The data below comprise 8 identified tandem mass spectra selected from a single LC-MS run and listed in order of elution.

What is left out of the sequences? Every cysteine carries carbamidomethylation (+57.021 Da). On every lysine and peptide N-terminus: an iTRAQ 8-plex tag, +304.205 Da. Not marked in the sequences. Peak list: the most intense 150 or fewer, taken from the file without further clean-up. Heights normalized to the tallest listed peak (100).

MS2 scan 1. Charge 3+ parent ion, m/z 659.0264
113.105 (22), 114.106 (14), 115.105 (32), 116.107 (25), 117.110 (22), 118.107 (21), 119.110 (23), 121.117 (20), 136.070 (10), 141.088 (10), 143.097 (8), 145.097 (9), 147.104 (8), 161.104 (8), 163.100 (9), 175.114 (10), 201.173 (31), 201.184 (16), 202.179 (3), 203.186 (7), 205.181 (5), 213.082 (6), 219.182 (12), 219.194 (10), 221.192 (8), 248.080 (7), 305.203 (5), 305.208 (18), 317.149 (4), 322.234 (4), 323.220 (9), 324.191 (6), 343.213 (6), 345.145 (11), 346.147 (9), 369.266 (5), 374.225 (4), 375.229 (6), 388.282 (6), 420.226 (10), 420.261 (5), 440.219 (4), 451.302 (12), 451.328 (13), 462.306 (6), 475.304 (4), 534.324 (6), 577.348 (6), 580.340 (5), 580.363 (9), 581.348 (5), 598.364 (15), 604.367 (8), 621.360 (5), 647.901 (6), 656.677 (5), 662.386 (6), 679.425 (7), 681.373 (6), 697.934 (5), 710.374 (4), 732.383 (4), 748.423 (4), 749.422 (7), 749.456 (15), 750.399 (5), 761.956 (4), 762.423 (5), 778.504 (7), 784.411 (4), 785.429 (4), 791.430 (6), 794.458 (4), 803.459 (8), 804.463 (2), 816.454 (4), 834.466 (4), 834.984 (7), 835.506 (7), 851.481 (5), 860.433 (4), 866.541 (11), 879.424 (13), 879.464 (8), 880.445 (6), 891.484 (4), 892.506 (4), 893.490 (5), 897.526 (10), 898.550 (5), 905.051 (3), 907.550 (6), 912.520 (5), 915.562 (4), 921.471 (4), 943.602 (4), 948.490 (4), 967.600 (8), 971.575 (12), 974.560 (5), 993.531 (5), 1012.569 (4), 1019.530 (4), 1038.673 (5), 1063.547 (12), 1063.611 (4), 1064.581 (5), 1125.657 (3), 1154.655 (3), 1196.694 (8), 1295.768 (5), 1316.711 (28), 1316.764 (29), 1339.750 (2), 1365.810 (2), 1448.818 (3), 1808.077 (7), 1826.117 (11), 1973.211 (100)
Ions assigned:
y1: 451.33
y4: 749.46
y4^2+: 375.23
y5: 912.52
b3: 621.36
b4: 750.40
b5: 879.42
b7: 1063.55
b4-H2O: 732.38
reporter: 113.11
reporter: 114.11
reporter: 115.11
reporter: 116.11
reporter: 117.11
reporter: 118.11
reporter: 119.11
reporter: 121.12
Ranked matches:
- TTNEEIAYPSNK (probable, 90%)

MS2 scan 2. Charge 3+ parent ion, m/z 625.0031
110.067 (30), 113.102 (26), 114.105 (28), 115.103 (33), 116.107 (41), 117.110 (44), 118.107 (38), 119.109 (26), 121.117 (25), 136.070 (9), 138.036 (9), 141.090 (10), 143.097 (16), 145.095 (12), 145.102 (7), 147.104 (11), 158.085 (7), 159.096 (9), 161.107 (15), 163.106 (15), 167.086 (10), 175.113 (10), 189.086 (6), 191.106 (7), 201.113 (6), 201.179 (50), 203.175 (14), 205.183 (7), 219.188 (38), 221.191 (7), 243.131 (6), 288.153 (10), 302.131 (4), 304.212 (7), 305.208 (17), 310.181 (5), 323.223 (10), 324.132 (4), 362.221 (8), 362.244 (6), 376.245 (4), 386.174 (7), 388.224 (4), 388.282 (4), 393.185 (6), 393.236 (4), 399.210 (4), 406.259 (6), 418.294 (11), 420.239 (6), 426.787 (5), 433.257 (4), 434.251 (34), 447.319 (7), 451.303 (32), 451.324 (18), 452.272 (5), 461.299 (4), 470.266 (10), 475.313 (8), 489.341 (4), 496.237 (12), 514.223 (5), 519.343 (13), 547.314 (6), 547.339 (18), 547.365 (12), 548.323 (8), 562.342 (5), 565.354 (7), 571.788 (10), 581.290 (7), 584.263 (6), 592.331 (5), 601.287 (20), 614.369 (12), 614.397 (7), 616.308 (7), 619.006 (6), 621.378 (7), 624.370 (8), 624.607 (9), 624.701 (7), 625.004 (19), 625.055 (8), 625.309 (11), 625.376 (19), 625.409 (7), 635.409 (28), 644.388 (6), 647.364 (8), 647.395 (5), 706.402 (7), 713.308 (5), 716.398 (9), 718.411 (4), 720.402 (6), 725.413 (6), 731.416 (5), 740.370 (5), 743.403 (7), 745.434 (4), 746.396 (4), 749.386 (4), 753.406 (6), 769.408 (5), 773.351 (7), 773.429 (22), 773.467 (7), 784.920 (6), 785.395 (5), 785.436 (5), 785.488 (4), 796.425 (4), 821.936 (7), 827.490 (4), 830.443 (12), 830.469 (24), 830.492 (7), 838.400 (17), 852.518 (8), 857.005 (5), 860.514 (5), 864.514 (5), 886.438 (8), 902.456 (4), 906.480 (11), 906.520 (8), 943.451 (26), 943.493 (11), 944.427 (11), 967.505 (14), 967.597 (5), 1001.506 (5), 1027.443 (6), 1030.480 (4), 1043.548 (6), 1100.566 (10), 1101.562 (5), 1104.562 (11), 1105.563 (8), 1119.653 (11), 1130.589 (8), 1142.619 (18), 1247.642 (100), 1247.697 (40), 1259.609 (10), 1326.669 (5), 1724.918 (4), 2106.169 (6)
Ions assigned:
y1: 451.32
y2: 614.37
y4: 906.48
y5: 1043.55
y6: 1100.57
y8: 1326.67
b1: 434.25
b2: 547.34
b3: 644.39
b4: 773.43
b5: 830.44
b6: 967.51
b7: 1130.59
b8: 1259.61
y3-H2O: 725.41
a1: 406.26
a2: 519.34
a4: 745.43
precursor-H2O^3+: 619.01
precursor^3+: 625.00
reporter: 113.10
reporter: 114.11
reporter: 115.10
reporter: 116.11
reporter: 117.11
reporter: 118.11
reporter: 119.11
reporter: 121.12
y6 isotope: 1101.56
Ranked matches:
- ELPEGHYEYK (secure, 99%)

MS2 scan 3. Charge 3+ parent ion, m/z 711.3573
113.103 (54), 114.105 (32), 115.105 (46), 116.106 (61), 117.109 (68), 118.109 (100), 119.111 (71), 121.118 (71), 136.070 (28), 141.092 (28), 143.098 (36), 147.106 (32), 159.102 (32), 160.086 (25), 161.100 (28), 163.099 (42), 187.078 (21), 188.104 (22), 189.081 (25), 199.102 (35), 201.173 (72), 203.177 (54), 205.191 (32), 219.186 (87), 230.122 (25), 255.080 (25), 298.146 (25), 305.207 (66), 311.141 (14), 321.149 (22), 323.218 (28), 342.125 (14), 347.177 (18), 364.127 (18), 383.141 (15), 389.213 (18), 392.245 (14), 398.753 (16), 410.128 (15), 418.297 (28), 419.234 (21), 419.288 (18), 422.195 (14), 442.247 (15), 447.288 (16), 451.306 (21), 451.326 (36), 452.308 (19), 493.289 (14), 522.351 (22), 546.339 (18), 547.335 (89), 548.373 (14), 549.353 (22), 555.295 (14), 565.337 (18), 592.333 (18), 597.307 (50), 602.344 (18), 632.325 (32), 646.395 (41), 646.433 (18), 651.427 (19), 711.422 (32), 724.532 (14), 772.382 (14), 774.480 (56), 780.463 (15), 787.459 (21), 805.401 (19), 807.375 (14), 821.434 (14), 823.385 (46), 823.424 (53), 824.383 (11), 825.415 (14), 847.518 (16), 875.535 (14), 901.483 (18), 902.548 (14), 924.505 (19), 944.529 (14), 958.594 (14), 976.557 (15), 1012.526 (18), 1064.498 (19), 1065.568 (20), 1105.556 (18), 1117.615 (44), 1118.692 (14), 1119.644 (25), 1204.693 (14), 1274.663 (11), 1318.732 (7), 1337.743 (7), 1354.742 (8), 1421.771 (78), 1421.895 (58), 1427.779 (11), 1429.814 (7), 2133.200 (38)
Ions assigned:
y5: 597.31
y7: 823.39
b1: 418.30
b2: 547.34
b3: 646.40
b4: 774.48
y2-NH3: 321.15
y3-NH3: 422.20
y10-CH4SO: 1064.50
reporter: 113.10
reporter: 114.11
reporter: 115.11
reporter: 116.11
reporter: 117.11
reporter: 118.11
reporter: 119.11
reporter: 121.12
y7 isotope: 824.38
Ranked matches:
- IEVQTEGM[Oxidation]TPETGTYR (probable, 90%)

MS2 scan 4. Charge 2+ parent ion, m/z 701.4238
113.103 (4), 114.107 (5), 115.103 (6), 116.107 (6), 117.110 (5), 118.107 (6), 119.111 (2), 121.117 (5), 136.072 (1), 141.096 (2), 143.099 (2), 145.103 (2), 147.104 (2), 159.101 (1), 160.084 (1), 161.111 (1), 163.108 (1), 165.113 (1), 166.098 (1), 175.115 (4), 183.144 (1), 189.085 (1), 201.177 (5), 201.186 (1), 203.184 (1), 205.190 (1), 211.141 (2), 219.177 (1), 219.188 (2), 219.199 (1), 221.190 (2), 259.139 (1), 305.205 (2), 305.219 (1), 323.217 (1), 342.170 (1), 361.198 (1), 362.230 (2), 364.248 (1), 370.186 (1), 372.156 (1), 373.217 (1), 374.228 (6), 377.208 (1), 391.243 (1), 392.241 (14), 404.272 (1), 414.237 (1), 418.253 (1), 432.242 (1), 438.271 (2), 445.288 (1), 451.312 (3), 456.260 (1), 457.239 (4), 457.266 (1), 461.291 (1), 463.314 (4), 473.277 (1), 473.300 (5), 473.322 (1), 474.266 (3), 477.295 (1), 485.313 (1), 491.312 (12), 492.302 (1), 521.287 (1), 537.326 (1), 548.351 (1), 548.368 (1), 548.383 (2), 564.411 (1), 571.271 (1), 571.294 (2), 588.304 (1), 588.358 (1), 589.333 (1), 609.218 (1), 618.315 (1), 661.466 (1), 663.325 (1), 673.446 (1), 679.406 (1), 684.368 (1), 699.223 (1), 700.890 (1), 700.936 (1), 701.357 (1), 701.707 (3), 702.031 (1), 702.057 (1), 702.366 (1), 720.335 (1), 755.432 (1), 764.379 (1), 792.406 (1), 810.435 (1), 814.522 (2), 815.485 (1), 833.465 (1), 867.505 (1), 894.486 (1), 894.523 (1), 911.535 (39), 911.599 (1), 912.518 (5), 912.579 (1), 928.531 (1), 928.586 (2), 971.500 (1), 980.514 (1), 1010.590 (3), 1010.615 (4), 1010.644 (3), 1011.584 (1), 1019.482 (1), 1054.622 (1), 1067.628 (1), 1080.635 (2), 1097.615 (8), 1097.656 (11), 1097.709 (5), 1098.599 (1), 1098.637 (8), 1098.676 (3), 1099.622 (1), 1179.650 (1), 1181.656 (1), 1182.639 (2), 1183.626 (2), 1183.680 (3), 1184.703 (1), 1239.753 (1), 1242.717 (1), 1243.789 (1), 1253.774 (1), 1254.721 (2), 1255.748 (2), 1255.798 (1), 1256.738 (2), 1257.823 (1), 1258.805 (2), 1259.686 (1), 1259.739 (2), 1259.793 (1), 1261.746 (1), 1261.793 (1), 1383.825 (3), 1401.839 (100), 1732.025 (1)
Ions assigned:
y1: 175.12
y3: 377.21
y4: 474.27
y5: 588.30
y8: 911.54
y8^2+: 456.26
y9: 1010.59
b1: 392.24
b2: 491.31
b3: 588.36
b5: 814.52
b6: 928.59
y2-NH3: 259.14
y4-NH3: 457.24
y5-NH3: 571.29
y6-NH3: 684.37
y8-NH3: 894.49
b2-H2O: 473.30
a1: 364.25
a2: 463.31
internal PIIN: 438.27
reporter: 113.10
reporter: 114.11
reporter: 115.10
reporter: 116.11
reporter: 117.11
reporter: 118.11
reporter: 119.11
reporter: 121.12
Ranked matches:
- SVPIINPTTR (probable, 90%)

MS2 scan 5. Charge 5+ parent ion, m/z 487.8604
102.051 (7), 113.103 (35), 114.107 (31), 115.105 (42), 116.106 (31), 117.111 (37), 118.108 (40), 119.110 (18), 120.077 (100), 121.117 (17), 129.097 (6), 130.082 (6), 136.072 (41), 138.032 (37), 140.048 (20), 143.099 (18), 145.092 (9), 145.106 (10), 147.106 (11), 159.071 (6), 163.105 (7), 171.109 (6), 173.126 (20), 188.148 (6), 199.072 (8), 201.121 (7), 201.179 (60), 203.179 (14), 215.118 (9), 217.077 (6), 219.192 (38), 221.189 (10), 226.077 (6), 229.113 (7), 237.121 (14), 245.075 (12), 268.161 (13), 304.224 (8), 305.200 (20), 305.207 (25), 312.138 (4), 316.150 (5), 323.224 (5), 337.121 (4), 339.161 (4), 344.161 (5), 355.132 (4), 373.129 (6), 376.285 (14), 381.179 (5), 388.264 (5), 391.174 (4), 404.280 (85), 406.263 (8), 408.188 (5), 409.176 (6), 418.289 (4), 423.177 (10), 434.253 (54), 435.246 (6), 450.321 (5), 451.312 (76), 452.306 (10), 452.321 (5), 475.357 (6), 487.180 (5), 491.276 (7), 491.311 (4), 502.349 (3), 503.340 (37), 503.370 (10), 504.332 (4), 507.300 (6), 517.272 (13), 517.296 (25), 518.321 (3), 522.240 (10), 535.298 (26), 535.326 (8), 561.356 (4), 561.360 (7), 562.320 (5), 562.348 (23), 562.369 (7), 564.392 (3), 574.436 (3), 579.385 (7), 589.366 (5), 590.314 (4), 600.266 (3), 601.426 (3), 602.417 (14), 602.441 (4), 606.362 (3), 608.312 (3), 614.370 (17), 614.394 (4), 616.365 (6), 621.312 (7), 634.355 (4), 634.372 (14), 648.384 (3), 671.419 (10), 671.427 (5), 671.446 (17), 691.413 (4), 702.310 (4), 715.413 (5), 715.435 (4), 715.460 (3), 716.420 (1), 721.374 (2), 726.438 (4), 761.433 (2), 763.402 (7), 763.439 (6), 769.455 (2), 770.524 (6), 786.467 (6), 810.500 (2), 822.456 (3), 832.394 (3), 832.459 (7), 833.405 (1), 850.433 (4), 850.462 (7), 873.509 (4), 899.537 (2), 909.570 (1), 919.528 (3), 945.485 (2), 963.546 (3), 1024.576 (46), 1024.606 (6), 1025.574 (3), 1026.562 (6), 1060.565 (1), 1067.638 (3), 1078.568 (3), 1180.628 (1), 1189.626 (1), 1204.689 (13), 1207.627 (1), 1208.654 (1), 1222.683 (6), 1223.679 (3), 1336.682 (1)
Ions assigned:
y1: 451.31
y2: 614.37
y3: 715.44
y4: 786.47
y5: 873.51
b1: 434.25
b2: 535.30
b3: 634.37
b4: 763.40
b5: 850.43
b7: 1078.57
b2-H2O: 517.30
b3-H2O: 616.37
a1: 406.26
a2: 507.30
a3: 606.36
internal VES: 316.15
Y immonium: 136.07
reporter: 113.10
reporter: 114.11
reporter: 115.11
reporter: 116.11
reporter: 117.11
reporter: 118.11
reporter: 119.11
reporter: 121.12
Ranked matches:
- ETVESIDEQNLSATYK (secure, 99%)

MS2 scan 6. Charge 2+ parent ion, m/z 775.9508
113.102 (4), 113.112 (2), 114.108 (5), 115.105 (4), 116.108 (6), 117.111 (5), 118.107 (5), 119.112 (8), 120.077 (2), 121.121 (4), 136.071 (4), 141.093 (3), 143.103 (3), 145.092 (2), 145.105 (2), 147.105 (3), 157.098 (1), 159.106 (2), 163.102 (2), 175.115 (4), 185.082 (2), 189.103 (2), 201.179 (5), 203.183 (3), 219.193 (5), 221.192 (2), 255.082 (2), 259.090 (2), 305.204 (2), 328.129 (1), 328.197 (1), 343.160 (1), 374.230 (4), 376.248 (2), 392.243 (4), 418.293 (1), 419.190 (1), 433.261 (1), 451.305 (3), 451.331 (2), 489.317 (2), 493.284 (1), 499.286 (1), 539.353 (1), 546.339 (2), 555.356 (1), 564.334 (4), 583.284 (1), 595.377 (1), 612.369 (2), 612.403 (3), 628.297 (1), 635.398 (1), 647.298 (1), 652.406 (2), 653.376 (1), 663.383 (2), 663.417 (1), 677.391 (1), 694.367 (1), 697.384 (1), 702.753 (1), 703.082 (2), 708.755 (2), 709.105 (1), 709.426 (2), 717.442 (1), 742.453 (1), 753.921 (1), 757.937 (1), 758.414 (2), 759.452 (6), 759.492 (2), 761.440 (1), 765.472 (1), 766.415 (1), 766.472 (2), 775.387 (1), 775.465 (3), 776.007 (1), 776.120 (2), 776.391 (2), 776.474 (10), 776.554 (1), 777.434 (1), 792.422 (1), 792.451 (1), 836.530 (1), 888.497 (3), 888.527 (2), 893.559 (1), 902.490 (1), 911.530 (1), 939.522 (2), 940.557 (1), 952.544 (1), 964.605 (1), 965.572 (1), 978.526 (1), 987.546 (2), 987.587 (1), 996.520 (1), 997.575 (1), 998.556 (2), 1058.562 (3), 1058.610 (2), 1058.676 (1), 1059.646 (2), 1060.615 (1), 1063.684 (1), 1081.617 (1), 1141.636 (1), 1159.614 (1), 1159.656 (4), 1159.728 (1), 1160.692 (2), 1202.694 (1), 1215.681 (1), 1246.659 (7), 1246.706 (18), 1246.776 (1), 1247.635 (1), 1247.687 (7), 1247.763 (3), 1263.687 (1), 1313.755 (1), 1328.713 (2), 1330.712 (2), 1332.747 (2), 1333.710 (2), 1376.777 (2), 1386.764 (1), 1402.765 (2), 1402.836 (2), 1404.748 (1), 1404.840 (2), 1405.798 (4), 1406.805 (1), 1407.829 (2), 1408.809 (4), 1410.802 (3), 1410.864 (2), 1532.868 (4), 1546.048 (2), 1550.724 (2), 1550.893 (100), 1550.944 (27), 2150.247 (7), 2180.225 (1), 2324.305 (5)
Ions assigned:
y5: 555.36
y7: 759.45
y8: 888.50
y9: 987.55
y10: 1058.61
y11: 1159.66
b1: 392.24
b2: 493.28
b3: 564.33
b5: 792.45
b6: 939.52
b7: 996.52
b10: 1263.69
b11: 1376.78
y3-NH3: 328.20
y11-H2O: 1141.64
b7-H2O: 978.53
precursor: 1550.89
reporter: 113.10
reporter: 113.11
reporter: 114.11
reporter: 115.11
reporter: 116.11
reporter: 117.11
reporter: 118.11
reporter: 119.11
reporter: 121.12
Ranked matches:
- STAVEFGPLGIR (probable, 90%)

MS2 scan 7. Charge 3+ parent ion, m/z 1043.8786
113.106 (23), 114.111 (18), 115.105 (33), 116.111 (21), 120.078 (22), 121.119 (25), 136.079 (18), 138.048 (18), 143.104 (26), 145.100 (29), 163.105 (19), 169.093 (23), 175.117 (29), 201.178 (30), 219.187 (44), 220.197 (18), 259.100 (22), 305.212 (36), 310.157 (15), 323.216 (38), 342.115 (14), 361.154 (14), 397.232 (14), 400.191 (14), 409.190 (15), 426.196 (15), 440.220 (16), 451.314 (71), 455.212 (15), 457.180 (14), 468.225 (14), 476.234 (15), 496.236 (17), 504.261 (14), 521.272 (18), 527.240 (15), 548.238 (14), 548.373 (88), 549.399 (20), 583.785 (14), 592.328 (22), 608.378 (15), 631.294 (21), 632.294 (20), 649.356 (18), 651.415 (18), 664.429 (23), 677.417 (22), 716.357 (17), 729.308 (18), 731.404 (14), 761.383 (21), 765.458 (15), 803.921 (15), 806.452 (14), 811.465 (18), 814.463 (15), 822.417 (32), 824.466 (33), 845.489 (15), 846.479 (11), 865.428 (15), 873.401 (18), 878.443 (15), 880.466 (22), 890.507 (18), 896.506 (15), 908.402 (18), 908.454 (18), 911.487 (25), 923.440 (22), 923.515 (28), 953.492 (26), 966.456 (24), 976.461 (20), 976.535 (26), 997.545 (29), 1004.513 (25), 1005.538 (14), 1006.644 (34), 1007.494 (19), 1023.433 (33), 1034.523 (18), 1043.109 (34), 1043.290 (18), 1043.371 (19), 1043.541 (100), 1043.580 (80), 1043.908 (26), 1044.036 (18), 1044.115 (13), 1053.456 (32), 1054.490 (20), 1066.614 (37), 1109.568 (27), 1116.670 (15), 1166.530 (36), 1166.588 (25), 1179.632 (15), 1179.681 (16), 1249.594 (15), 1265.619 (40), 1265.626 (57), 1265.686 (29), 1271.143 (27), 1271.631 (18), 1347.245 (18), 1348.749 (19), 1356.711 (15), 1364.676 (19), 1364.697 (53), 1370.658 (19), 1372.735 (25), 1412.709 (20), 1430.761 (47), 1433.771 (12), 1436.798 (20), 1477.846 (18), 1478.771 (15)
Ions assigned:
y1: 451.31
y2: 548.37
y3: 677.42
y4: 824.47
y5: 953.49
y7: 1179.68
b3: 649.36
b7: 1053.46
b8: 1166.53
b9: 1265.62
b10: 1364.68
y4-H2O: 806.45
cleaved tag: 305.21
reporter: 113.11
reporter: 114.11
reporter: 115.11
reporter: 116.11
reporter: 121.12
Ranked matches:
- TQDSDDSLVVLESGEALLEM[Oxidation]EPK (probable, 90%)

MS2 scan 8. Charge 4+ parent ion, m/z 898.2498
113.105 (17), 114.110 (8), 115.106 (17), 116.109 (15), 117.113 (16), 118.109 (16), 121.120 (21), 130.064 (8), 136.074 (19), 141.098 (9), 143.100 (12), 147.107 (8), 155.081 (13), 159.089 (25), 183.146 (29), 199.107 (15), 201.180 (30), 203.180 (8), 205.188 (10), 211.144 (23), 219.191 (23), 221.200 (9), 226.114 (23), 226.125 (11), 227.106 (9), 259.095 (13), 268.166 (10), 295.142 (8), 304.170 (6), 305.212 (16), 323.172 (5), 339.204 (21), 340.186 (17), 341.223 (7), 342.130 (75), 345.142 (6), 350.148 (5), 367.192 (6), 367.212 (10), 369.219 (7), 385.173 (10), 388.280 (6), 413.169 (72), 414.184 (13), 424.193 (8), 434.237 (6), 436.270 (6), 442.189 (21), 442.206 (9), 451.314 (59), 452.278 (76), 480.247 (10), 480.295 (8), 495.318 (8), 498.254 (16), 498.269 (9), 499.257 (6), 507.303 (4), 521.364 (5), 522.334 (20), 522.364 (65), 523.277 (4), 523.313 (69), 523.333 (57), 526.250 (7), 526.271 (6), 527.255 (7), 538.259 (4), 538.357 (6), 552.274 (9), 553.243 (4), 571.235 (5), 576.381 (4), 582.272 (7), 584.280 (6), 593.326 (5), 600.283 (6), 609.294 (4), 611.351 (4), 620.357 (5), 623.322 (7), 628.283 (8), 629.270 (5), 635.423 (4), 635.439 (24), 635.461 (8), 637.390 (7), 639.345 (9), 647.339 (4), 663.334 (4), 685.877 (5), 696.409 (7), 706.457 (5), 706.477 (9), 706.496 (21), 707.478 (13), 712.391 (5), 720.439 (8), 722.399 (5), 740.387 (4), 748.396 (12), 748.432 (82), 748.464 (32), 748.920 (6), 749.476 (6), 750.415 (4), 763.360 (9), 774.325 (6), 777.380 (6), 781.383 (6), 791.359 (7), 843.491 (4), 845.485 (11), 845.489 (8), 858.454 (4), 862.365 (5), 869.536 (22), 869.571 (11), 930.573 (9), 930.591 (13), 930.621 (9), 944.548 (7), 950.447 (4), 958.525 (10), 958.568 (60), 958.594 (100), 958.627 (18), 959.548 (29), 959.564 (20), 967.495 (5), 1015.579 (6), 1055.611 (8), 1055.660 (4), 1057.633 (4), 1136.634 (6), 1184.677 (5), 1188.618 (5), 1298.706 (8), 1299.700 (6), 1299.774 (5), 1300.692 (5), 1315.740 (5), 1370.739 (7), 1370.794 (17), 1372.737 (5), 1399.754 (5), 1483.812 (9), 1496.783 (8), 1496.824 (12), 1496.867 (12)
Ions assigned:
y1: 451.31
y2: 522.36
y3: 635.44
y4: 706.48
y5: 869.54
y8: 1298.71
y9: 1399.75
y10: 1496.82
y10^2+: 748.92
b1: 452.28
b2: 523.31
b4: 748.43
b5: 845.49
b6: 958.57
b7: 1055.61
b8: 1184.68
b10: 1370.74
b11: 1483.81
y10-NH3^2+: 740.39
a2: 495.32
a4: 720.44
a6: 930.57
internal GPL: 268.17
internal PQP: 323.17
internal QPI: 339.20
internal IPE: 340.19
internal PED: 342.13
internal TNE: 345.14
internal PEDA: 413.17
internal PEDAL: 526.25
Y immonium: 136.07
W immonium: 159.09
cleaved tag: 305.21
reporter: 113.11
reporter: 114.11
reporter: 115.11
reporter: 116.11
reporter: 117.11
reporter: 118.11
reporter: 121.12
y8 isotope: 1299.70
y8 2nd isotope: 1300.69
Ranked matches:
- FAPQPIPEDALLTGPLEPTNEWYAIAK (secure, 99%)

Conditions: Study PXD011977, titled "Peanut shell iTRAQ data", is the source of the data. Source species: Arachis hypogaea. Recorded for this sample: run type: fraction series; material: shell; extract: high-pH reversed-phase peptide fraction; itraq channels: mixed treatment conditions. The digesting enzyme was trypsin. MS used: TripleTOF 5600.